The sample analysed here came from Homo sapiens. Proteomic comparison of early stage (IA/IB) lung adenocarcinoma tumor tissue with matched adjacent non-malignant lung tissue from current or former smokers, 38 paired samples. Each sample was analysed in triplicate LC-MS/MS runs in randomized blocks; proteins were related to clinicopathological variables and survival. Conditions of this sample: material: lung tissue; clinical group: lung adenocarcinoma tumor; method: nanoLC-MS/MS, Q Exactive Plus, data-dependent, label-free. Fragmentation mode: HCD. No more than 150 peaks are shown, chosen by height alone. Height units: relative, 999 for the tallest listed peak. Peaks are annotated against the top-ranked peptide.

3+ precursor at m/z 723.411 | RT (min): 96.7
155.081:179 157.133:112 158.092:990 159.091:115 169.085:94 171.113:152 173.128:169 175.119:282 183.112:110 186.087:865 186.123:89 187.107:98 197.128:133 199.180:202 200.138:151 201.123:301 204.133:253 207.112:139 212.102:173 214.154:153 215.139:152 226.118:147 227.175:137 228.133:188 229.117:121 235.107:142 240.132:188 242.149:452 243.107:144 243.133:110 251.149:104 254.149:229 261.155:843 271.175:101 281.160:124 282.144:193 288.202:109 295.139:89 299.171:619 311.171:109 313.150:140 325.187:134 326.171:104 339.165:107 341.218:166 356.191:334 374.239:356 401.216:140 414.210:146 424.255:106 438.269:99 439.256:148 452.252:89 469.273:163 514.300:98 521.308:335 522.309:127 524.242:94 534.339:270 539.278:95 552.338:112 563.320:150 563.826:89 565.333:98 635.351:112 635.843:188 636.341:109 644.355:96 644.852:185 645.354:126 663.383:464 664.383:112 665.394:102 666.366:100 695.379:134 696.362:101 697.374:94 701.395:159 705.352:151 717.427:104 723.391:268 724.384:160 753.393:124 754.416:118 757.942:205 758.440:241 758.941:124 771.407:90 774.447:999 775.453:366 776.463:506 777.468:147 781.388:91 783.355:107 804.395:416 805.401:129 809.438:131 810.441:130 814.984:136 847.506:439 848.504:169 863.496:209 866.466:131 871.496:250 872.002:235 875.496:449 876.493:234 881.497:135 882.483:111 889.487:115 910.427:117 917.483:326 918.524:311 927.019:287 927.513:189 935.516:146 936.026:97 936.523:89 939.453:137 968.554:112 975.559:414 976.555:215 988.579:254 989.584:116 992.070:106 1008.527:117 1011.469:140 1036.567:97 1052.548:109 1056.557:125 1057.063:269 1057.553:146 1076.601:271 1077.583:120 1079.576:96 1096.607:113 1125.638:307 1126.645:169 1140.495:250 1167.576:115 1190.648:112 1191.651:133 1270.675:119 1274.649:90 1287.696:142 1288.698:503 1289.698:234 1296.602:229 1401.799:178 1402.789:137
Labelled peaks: 204.133 (y2), 261.155 (y3), 374.239 (y4), 521.308 (y5), 774.447 (y8), 875.496 (y9), 988.579 (y10), 1125.638 (y11), 563.320 (y11(2+)), 1288.698 (y12), 644.852 (y12(2+)), 701.395 (y13(2+)), 757.942 (y14(2+)), 871.496 (y16(2+)), 992.070 (y18(2+)), 186.087 (b2), 299.171 (b3), 186.123 (y2-18), 187.107 (y2-17), 635.843 (y12-18(2+)), 927.019 (y17-17(2+)), 281.160 (b3-18), 282.144 (b3-17), 524.242 (b5-17), 863.496 (b8-17), 889.487 (b16-17(2+)), 158.092 (a2), 271.175 (a3), 155.081 (internal PG), 171.113 (internal IG), 197.128 (internal LT-18), 199.180 (internal II-28), 200.138 (internal NI-28), 214.154 (internal LQ-28), 215.139 (internal LT), 227.175 (internal II), 228.133 (internal NI), 242.149 (internal LQ), 243.107 (internal QN), 251.149 (internal HL), 254.149 (internal PGV), 341.218 (internal NII), 356.191 (internal LQN), 401.216 (internal PGVF), 414.210 (internal LYH), 469.273 (internal LQNI), 514.300 (internal PGVFI), 522.309 (y5 iso1), 563.826 (y11(2+) iso1), 636.341 (y12-18(2+) iso1), 645.354 (y12(2+) iso1), 758.440 (y14(2+) iso1), 758.941 (y14(2+) iso2), 775.453 (y8 iso1), 872.002 (y16(2+) iso1), 876.493 (y9 iso1), 927.513 (y17-17(2+) iso1), 989.584 (y10 iso1), 1126.645 (y11 iso1), 1289.698 (y12 iso1)
Call: NALQNIILYHLTPGVFIGKG
Match probability: 99%
Mods: none
Matched intensity: 52%
Bonds covered: 14 of 19
Measured neutral mass: 2167.211 Da
Residues the ladder does not order: N1-A2, N5-I6, P13-V15, K19-G20